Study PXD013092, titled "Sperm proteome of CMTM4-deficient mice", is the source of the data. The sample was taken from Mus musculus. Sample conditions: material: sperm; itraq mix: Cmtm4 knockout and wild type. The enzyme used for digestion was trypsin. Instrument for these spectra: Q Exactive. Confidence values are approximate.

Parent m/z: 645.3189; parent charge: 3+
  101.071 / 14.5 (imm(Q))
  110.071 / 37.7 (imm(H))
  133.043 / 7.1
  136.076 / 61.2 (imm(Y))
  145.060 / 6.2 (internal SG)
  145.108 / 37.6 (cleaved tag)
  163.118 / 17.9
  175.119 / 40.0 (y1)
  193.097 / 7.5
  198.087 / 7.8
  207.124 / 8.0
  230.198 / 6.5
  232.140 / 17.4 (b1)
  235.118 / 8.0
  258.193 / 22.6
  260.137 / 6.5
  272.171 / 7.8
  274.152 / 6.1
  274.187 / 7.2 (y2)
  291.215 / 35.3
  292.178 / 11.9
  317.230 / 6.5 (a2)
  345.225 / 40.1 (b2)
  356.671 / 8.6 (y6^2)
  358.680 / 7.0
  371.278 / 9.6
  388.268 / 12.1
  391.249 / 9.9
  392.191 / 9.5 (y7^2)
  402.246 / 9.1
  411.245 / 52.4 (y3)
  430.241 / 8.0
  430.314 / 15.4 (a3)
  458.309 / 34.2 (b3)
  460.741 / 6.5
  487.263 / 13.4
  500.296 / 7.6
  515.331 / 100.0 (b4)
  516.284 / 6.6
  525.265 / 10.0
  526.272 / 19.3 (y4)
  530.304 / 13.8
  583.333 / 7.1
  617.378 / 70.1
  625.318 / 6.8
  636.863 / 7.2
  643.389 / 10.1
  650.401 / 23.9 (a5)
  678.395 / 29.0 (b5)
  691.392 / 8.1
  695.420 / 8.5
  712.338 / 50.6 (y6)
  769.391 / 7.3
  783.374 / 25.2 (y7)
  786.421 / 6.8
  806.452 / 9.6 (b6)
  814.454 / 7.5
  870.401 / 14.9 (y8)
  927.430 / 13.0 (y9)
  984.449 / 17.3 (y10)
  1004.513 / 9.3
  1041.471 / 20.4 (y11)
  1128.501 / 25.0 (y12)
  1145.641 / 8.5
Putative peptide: (itraq4)-SLLGYQSGGGSAGEDHVR
Confidence: confident
Close rivals: -
Modifications: an iTRAQ 4-plex tag on the N-terminus
Calculated mass: 1932.9412 Da
Error: -3.2 ppm
Cleavages seen: 16 of 17
From protein: Cytochrome P450 20A1 (Cyp20a1, Q8BKE6)
Observed mass: 1932.935 Da